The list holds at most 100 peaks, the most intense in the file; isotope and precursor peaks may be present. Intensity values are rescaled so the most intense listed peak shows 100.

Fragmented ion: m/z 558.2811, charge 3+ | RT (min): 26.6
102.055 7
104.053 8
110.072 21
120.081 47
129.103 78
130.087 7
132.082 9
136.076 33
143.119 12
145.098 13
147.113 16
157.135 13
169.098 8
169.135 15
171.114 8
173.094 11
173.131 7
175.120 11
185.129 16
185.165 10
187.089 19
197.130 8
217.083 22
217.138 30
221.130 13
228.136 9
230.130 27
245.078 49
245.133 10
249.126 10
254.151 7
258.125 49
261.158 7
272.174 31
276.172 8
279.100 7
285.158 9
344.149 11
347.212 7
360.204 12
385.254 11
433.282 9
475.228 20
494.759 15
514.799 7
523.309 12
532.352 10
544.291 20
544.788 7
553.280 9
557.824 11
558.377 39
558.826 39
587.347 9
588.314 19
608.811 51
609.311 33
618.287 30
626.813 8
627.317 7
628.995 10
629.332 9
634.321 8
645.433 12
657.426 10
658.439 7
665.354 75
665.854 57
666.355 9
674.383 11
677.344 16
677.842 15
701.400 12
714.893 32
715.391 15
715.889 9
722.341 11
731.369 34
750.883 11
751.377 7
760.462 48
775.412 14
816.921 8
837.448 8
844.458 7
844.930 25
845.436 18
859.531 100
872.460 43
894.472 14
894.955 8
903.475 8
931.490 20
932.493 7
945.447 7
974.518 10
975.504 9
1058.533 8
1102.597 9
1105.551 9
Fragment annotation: y1 +K at 147.113, y8 at 903.475, y9 +A at 974.518, y10 +M at 1105.551, y10^2+ at 553.280, y11^2+ +F at 626.813, y12^2+ +T at 677.344, y13^2+ +F at 750.883, b2 +AT at 173.094, y1-H2O at 129.103, y1-NH3 at 130.087, y4-H2O at 523.309, y11-NH3^2+ at 618.287, a2 at 145.098, immonium E at 102.055, immonium M at 104.053, immonium H at 110.072, immonium F at 120.081, y11^2+ 13C at 627.317, y12^2+ 13C at 677.842
Proposed sequence: ATFTFMAGSFAHKEK [98%]
Monoisotopic mass: 1671.8079 Da; Precursor error: +8.1 ppm; Backbone bonds with an ion: 7 of 14; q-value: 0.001; Observed mass: 1671.821 Da; Residues the ladder does not order: A1-T2, G8-E14
Probably co-isolated: AWVDIVTGKK/2 at m/z 558.83, with b2 at 258.125, y4 at 433.282, y5 at 532.352, y6 at 645.433, y7 at 760.462, y8 at 859.531

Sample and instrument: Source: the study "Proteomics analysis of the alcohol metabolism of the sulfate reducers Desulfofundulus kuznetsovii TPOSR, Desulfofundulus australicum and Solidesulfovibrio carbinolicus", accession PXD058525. Experimental condition: material: cells; genotype: wild type; treatment: electron donor: methanol; dose: 20 mM; medium: sulfate basal medium with cobalt and vitamin B12; time: mid-exponential phase. Peptides were produced with trypsin as the protease. The instrument in this experiment was Orbitrap Exploris 480; ions were fragmented by HCD.